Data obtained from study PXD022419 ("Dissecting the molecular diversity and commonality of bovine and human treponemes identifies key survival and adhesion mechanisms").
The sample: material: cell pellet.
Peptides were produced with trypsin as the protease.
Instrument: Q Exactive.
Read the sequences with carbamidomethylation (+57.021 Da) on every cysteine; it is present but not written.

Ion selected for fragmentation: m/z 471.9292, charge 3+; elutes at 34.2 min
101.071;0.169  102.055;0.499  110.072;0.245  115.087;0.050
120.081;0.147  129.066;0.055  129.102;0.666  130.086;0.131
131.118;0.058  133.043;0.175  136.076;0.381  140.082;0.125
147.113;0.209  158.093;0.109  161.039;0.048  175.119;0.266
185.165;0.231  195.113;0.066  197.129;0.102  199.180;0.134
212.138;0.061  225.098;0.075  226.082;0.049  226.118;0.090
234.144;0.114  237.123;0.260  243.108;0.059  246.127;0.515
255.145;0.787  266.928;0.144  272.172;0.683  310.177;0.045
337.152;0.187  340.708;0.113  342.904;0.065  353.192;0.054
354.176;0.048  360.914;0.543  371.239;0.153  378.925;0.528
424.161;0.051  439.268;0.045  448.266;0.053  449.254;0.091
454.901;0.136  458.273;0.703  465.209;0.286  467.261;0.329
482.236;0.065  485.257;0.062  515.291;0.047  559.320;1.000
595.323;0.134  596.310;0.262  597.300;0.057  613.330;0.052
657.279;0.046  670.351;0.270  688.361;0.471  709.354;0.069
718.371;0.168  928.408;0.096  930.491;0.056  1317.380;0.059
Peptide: QNKIEIETSVPR (prob. 99%)
Mods: none; Error: +2.4 ppm; Backbone bonds with an ion: 9 of 11; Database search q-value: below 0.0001
Labelled peaks:
101.071;0.169[a1]  102.055;0.499[immonium E]  110.072;0.245[none]  115.087;0.050[none]
120.081;0.147[none]  129.066;0.055[none]  129.102;0.666[none]  130.086;0.131[none]
131.118;0.058[none]  133.043;0.175[none]  136.076;0.381[none]  140.082;0.125[none]
147.113;0.209[none]  158.093;0.109[y1-NH3]  161.039;0.048[none]  175.119;0.266[y1]
185.165;0.231[none]  195.113;0.066[none]  197.129;0.102[internal VP]  199.180;0.134[none]
212.138;0.061[none]  225.098;0.075[b2-H2O]  226.082;0.049[b2-NH3]  226.118;0.090[none]
234.144;0.114[none]  237.123;0.260[none]  243.108;0.059[b2]  246.127;0.515[none]
255.145;0.787[y2-NH3]  266.928;0.144[none]  272.172;0.683[y2]  310.177;0.045[none]
337.152;0.187[none]  340.708;0.113[none]  342.904;0.065[none]  353.192;0.054[b3-H2O]
354.176;0.048[b3-NH3]  360.914;0.543[none]  371.239;0.153[y3]  378.925;0.528[none]
424.161;0.051[none]  439.268;0.045[none]  448.266;0.053[none]  449.254;0.091[none]
454.901;0.136[none]  458.273;0.703[y4]  465.209;0.286[none]  467.261;0.329[b4-NH3]
482.236;0.065[none]  485.257;0.062[internal IEIE]  515.291;0.047[none]  559.320;1.000[y5]
595.323;0.134[b5-H2O]  596.310;0.262[b5-NH3]  597.300;0.057[none]  613.330;0.052[b5]
657.279;0.046[none]  670.351;0.270[y6-H2O]  688.361;0.471[y6]  709.354;0.069[none]
718.371;0.168[none]  928.408;0.096[none]  930.491;0.056[y8]  1317.380;0.059[none]